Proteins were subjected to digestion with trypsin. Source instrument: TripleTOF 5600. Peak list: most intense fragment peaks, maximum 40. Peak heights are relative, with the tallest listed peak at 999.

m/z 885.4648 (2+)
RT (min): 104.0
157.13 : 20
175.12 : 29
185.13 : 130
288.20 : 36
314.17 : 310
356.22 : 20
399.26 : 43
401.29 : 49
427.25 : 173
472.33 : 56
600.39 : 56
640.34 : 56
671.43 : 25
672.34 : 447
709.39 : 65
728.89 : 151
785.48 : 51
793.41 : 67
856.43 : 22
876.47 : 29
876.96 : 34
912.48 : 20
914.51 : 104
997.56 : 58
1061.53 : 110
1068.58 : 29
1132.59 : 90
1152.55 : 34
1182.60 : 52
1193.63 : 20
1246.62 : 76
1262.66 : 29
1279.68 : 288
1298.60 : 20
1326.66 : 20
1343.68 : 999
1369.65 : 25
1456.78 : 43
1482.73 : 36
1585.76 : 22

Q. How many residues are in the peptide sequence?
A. The peptide is 17 residues long.

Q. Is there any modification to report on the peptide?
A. Yes. On the peptide: oxidation on M8.

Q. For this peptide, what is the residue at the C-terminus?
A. R, arginine.

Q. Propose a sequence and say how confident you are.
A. AIELPNAM[+15.9949]ENAGAALIR
How sure: confident, 99%

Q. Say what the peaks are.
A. a2+ 157.13, y1+ 175.12, b2+ 185.13, y2+ 288.20, b3+ 314.17, a4+ 399.26, y3+ 401.29, b4+ 427.25, y4+ 472.33, y6+ 600.39, y7+ 671.43, y13++ 672.34, b7+ 709.39, y14++ 728.89, y8+ 785.48, y15++ 793.41, b8+ 856.43, precursor-H2O++ 876.47, precursor-NH3++ 876.96, y9+ 914.51, y10+ 1061.53, y11-CH4SO+ 1068.58, y11+ 1132.59, b11-H2O+ 1152.55, y12+ 1246.62, y13-CH4SO+ 1279.68, b13+ 1298.60, y13-NH3+ 1326.66, y13+ 1343.68, b14+ 1369.65, y14+ 1456.78, b15+ 1482.73

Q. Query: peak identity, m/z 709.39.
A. m/z 709.39 = b7+; the first 7 residues (AIELPNA), charge 1+.

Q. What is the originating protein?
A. Chaperonin 60 subunit alpha 1, chloroplastic (CPN60A1, P21238), residues 103 to 119; the same sequence is also encoded elsewhere (other genes: 1).

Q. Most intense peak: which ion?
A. The signal at m/z 1343.68 corresponds to y13+, namely the last 13 residues (PNAMENAGAALIR), charge 1+.

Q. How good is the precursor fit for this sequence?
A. Calculation gives m/z 885.4644, hence an error of +0.5 ppm.